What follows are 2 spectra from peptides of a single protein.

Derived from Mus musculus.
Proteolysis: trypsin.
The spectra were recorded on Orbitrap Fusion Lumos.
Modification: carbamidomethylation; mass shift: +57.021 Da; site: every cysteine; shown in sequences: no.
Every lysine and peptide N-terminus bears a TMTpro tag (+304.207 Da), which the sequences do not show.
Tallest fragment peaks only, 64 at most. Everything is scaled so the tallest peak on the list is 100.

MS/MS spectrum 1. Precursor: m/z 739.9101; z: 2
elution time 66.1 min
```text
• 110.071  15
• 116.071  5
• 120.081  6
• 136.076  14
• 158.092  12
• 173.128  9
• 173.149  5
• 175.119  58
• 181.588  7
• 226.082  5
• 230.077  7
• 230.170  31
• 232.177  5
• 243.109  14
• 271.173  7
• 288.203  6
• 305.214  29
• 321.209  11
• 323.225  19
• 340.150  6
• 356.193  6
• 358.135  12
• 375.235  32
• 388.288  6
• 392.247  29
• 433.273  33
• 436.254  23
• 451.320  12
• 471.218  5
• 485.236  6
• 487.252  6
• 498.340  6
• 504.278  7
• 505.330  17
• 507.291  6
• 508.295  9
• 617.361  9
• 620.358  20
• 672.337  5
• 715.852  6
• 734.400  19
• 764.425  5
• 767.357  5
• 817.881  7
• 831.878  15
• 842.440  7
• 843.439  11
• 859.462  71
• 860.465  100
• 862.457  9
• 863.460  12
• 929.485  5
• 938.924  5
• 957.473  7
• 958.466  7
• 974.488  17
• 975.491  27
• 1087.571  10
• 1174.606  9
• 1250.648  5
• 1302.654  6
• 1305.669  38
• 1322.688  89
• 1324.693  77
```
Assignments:
859.462,y7
175.119,y1
375.235,y3
305.214,intact tag
392.247,b1
620.358,b3
734.400,b4
974.488,y8
505.330,b2
158.092,y1-NH3
358.135,internal-N[+0.9840]NQ
1087.571,y9
862.457,b5
617.361,y5
271.173,y2-NH3
504.278,y4
842.440,y7-NH3
356.193,internal-NQI
288.203,y2
485.236,internal-NQIE
487.252,y4-NH3
471.218,internal-LN[+0.9840]NQ
Ranked matches:
1) SLN[+0.9840]NQIESIR	almost certain, 99%

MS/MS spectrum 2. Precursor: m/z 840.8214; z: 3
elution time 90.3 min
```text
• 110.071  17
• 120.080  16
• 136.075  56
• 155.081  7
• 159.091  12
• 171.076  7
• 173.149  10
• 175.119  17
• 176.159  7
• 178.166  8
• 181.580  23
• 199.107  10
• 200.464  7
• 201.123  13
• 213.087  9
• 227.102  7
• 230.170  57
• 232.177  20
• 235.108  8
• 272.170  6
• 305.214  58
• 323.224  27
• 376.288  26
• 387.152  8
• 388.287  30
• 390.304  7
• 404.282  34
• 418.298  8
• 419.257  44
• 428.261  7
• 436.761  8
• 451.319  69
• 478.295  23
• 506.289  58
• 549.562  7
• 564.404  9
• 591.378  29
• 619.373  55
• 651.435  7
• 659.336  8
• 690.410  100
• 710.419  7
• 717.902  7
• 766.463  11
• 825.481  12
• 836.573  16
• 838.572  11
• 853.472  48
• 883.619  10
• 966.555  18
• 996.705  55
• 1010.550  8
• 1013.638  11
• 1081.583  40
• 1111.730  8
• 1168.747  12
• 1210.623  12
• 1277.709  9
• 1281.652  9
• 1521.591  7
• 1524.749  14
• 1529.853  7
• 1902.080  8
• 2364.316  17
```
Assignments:
690.410,b4
451.319,y1
305.214,intact tag
506.289,b2
136.075,immonium Y
996.705,y3
619.373,b3
853.472,b5
419.257,b1
1081.583,b7
591.378,a3
478.295,a2
966.555,b6
1524.749,b12
201.123,internal-SI
1210.623,b8
825.481,y10-H2O^2+
1168.747,y5
883.619,y2
1281.652,b9
387.152,internal-DEAA
1111.730,y4
235.108,internal-AY
1902.080,y12
Ranked matches:
1) NSIAYLDEAAGN[+0.9840]LKK	almost certain, 99%

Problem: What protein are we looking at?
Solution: Collagen alpha-1(II) chain (Col2a1, P28481).

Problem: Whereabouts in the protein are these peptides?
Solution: SLNNQIESIR (1261-1270), NSIAYLDEAAGNLKK (1395-1409).

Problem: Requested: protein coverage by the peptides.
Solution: Coverage 2% (25/1487 residues).